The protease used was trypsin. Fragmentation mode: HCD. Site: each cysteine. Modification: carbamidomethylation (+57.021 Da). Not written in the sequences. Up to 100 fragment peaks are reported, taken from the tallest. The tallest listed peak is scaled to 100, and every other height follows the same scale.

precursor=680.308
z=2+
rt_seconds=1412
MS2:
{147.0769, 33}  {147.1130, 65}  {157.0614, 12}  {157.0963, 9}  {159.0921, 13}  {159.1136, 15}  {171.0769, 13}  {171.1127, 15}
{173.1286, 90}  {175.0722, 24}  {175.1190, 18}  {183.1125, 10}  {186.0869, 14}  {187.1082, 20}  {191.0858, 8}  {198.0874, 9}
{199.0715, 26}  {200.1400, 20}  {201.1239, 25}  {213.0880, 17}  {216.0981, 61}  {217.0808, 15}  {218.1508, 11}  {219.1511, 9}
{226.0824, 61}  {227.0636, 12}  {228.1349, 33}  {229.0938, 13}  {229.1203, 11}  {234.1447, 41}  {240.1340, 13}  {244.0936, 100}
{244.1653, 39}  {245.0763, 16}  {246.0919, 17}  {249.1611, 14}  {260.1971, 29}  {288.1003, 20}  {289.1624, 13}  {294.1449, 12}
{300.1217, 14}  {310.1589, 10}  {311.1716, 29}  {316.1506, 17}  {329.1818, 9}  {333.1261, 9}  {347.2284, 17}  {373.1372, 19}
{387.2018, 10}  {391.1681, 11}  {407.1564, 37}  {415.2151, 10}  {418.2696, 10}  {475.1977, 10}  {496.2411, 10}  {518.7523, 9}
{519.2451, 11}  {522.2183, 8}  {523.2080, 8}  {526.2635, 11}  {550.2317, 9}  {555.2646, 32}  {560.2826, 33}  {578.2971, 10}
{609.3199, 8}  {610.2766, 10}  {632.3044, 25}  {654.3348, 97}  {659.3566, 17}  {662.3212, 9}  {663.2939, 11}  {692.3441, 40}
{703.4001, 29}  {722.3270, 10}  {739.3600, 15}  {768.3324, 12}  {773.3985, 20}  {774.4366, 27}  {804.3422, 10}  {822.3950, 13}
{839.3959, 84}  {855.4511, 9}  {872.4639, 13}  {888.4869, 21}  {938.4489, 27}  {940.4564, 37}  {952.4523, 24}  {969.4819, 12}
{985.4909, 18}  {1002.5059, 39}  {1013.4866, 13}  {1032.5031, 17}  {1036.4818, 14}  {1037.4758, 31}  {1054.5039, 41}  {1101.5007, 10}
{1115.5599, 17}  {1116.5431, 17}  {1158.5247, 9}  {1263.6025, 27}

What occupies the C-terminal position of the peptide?
Lysine, written K.

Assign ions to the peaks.
147.1130,y1
234.1447,y2
347.2284,y3
418.2696,y4
578.2971,y5
692.3441,y6
839.3959,y7
940.4564,y8
1054.5039,y9
175.0722,b2
560.2826,y5-H2O
822.3950,y7-NH3
1036.4818,y9-H2O
1037.4758,y9-NH3
518.7523,y9-H2O++
519.2451,y9-NH3++
157.0614,b2-H2O
288.1003,b3-H2O
147.0769,a2
333.1261,int SMN

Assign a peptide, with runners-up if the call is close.
SSMNTFNCALSK, 99%

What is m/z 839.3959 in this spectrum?
m/z 839.3959 is labelled y7, which refers to the last 7 residues (FNCALSK), charge 1+.

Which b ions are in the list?
b2.

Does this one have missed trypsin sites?
Count: 0.